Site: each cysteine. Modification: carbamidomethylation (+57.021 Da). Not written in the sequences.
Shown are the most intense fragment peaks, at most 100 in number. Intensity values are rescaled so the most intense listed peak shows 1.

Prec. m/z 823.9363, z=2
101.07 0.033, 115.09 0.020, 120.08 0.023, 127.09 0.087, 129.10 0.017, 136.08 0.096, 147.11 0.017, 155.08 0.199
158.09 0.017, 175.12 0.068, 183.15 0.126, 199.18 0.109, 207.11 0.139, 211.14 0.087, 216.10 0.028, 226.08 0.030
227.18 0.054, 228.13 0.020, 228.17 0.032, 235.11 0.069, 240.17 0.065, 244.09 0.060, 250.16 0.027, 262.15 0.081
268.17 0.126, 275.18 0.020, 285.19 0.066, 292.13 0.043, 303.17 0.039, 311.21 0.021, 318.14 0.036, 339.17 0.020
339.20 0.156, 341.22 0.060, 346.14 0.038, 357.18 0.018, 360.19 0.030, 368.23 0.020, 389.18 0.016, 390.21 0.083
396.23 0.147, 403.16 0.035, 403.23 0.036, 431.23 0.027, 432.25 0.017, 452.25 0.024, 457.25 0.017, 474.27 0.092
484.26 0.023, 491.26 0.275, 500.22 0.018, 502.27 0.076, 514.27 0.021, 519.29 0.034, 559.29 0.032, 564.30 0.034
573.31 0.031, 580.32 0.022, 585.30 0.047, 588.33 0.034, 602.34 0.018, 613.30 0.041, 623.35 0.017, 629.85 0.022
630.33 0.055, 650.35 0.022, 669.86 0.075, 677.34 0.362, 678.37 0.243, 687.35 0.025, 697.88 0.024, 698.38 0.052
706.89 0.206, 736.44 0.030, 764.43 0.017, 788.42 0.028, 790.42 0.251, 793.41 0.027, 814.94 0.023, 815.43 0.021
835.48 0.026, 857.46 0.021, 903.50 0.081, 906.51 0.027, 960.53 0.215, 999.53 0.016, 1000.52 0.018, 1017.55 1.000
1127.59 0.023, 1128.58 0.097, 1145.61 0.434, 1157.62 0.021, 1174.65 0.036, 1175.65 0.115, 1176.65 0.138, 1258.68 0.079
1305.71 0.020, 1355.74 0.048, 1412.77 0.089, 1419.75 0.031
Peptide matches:
* AYGPLQGGLLWTQSR (99%)
Chemical formula: C75H115N21O21
Error: +0.2 ppm
Matched intensity: 81%
Bond coverage: 14 of 14
Protein: Gram-negative porin family protein (C7S16_4440, A0AAW9CL64)
Protein positions: 252-266
Species: Burkholderia thailandensis
Observed mass: 1645.858 Da
Order taken from the database: none
Ions assigned: 1017.55: y9 | 1145.61: y10 | 677.34: y5 | 491.26: y4 | 790.42: y6 | 678.37: y12^2+ | 960.53: y8 | 706.89: y13^2+ | 155.08: GP internal | 339.20: PLQ internal | 396.23: GPLQ internal | 207.11: a2 | 183.15: PL-28 internal | 268.17: GPL internal | 199.18: LL-28 internal | 1128.58: y10-17 | 136.08: Y immonium | 474.27: a5 | 1412.77: y13 | 127.09: GP-28 internal | 211.14: PL internal | 390.21: y3 | 903.50: y7 | 262.15: y2 | 1258.68: y11 | 502.27: b5 | 669.86: y12-17^2+ | 235.11: b2 | 175.12: y1 | 341.22: GGLL internal | 630.33: b6 | 227.18: LL internal | 698.38: y13-17^2+ | 1355.74: y12 | 292.13: b3 | 613.30: b6-17 | 318.14: YGP internal | 564.30: y10-18^2+ | 101.07: Q immonium | 573.31: y10^2+ | 216.10: QS internal | 788.42: y14^2+ | 431.23: YGPL internal | 687.35: b7 | 452.25: y7^2+ | 697.88: y13-18^2+ | 1127.59: y10-18 | 814.94: prec-18^2+ | 484.26: b5-18 | 629.85: y11^2+ | 857.46: b9 | 815.43: prec-17^2+ | 228.13: GGL internal | 1000.52: y9-17 | 158.09: y1-17 | 389.18: b4 | 999.53: y9-18

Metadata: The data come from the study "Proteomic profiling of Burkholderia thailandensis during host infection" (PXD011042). The study covers Homo sapiens and Burkholderia thailandensis. Digestion enzyme: trypsin. The mass spectrometer was Q Exactive.